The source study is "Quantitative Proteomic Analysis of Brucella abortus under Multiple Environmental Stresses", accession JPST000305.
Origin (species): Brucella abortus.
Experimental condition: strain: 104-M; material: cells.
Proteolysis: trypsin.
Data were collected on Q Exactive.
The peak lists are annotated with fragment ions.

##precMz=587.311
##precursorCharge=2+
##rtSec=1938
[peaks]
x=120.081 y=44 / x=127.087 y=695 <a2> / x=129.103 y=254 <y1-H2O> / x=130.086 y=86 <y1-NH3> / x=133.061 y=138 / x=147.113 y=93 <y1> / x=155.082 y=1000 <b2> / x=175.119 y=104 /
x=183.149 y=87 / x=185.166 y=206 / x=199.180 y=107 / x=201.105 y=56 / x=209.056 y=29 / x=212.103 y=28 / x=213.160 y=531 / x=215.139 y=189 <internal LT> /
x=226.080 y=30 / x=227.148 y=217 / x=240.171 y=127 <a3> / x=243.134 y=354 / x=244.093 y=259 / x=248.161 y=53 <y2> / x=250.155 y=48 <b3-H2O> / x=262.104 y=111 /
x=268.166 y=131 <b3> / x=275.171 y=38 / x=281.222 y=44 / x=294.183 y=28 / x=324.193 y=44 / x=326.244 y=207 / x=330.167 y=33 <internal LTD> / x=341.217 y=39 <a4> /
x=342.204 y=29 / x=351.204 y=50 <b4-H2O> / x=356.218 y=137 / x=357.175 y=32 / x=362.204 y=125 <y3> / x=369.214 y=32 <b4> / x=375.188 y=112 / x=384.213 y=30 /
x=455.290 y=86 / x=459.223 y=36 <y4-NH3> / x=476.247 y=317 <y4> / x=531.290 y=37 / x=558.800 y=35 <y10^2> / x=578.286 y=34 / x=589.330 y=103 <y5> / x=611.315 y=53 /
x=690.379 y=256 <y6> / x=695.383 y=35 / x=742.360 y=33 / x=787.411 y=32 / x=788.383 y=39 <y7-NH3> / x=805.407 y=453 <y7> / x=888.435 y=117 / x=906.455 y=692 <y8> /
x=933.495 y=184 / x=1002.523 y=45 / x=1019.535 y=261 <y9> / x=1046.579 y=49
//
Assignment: GPLTDTINNTK (confident, 99%)
Intensity explained: 58%
Backbone bonds with an ion: 10 of 10
Species: Brucella abortus
Order taken from the database: none